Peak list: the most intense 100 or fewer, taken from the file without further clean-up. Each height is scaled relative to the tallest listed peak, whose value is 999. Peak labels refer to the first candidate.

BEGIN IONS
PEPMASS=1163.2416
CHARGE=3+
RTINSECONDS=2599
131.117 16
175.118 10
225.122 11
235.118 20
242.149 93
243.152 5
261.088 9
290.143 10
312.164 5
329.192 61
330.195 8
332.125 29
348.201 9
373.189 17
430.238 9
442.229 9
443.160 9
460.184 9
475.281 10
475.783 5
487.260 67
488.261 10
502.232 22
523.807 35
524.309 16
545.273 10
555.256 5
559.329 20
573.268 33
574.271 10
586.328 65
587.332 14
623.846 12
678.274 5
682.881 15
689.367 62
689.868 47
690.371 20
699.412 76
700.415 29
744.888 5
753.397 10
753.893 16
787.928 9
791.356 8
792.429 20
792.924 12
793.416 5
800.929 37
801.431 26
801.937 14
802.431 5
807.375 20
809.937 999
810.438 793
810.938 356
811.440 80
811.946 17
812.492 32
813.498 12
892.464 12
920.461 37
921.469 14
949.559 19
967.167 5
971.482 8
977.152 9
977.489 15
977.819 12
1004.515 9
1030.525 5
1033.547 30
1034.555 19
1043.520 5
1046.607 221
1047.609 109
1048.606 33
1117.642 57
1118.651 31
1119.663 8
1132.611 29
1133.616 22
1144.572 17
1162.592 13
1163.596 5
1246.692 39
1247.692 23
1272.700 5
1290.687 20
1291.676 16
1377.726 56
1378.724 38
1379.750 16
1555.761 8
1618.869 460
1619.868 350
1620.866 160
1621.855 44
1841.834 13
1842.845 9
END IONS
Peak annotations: 809.94: y(15)^2, 810.44: y(15)^2 isotope, 1618.87: y(15), 810.94: y(15)^2 2nd isotope, 1619.87: y(15) isotope, 1046.61: y(10), 1620.87: y(15) 2nd isotope, 1047.61: y(10) isotope, 242.15: internal-LQ, 811.44: y(15)^2 3rd isotope, 699.41: y(7), 487.26: y(5), 586.33: y(6), 689.37: y(13)^2, 329.19: y(3), 1117.64: y(11), 1377.73: y(13), 689.87: y(13)^2 isotope, 1621.86: y(15) 3rd isotope, 1246.69: y(12), 1378.72: y(13) isotope, 800.93: y(15)-H2O^2, 523.81: y(10)^2, 1048.61: y(10) 2nd isotope, 812.49: y(8), 1118.65: y(11) isotope, 332.13: internal-MEA, 700.42: y(7) isotope, 801.43: y(15)-H2O^2 isotope, 1247.69: y(12) isotope, 502.23: internal-LQME, 235.12: internal-PH, 690.37: y(13)^2 2nd isotope, 559.33: y(11)^2, 949.56: y(9), 373.19: internal-LQM, 524.31: y(10)^2 isotope, 753.89: y(14)^2 isotope, 801.94: y(15)-H2O^2 2nd isotope, 587.33: y(6) isotope, 813.50: y(8) isotope, 623.85: y(12)^2, 753.40: y(14)^2, 475.28: y(9)^2, 488.26: y(5) isotope, 175.12: y(1), 460.18: internal-QMEA, 348.20: internal-PHI, 430.24: y(4), 261.09: internal-ME, 330.20: y(3) isotope, 1119.66: y(11) 2nd isotope, 802.43: y(15)-H2O^2 3rd isotope, 312.16: y(3)-NH3, 744.89: y(14)-NH3^2, 475.78: y(9)^2 isotope, 243.15: internal-LQ isotope
Potential peptides:
* SC[Carbamidomethyl]HAC[Carbamidomethyl]IGGTN[Deamidated]VRAEVQKLQMEAPHIIVGTPGR - 35%
* SC[Carbamidomethyl]HAC[Carbamidomethyl]IGGTNVRAEVQ[Deamidated]KLQMEAPHIIVGTPGR - 25%
* SC[Carbamidomethyl]HAC[Carbamidomethyl]IGGTNVRAEVQKLQMEAPHIIVGTPGR isolated at M+1 - 25%
* SC[Carbamidomethyl]HAC[Carbamidomethyl]IGGTNVRAEVQKLQ[Deamidated]MEAPHIIVGTPGR - 5%
Source protein: Eukaryotic initiation factor 4A-I (EIF4A1, P60842)

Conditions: Material from Homo sapiens was analysed. Acquired with HCD fragmentation.